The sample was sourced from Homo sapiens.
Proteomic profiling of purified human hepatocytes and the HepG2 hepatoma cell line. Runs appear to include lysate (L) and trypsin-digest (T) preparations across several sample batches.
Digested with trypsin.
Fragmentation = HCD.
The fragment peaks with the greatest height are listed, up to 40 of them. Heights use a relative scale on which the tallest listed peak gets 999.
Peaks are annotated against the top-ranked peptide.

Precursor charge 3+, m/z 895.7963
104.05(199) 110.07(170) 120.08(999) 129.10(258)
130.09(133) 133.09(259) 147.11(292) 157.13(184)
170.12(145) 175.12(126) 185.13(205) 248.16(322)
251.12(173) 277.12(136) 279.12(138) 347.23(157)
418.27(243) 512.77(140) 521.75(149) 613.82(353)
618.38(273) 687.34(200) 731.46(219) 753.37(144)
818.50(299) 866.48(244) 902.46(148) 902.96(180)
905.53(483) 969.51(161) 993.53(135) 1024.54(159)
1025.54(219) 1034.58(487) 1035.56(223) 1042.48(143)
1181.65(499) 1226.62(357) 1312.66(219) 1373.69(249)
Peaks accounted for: [(147.11, "y1 +K"), (248.16, "y2 +T"), (347.23, "y3 +V"), (418.27, "y4 +A"), (618.38, "y6 +SL"), (731.46, "y7 +L"), (818.50, "y8 +S"), (905.53, "y9 +S"), (1034.58, "y10 +E"), (1181.65, "y11 +F"), (1312.66, "y12 +M"), (185.13, "b2 +LA"), (866.48, "b8"), (1024.54, "b10 +GT"), (512.77, "b10^2"), (1226.62, "b12 +MA"), (613.82, "b12^2"), (1373.69, "b13 +F"), (687.34, "b13^2"), (129.10, "y1-H2O"), (130.09, "y1-NH3"), (157.13, "a2"), (251.12, "internal FM-CO"), (277.12, "internal FE"), (279.12, "internal FM"), (104.05, "imm(M)"), (120.08, "imm(F)")]
ID: LAPERIADGTMAFMFESSLSLAVTK - 99%
Formula: C119H193N29O37S2
Calculated mass: 2684.3554 Da
Precursor mass error: +4.4 ppm
Intensity explained: 78%
Observed mass: 2684.367 Da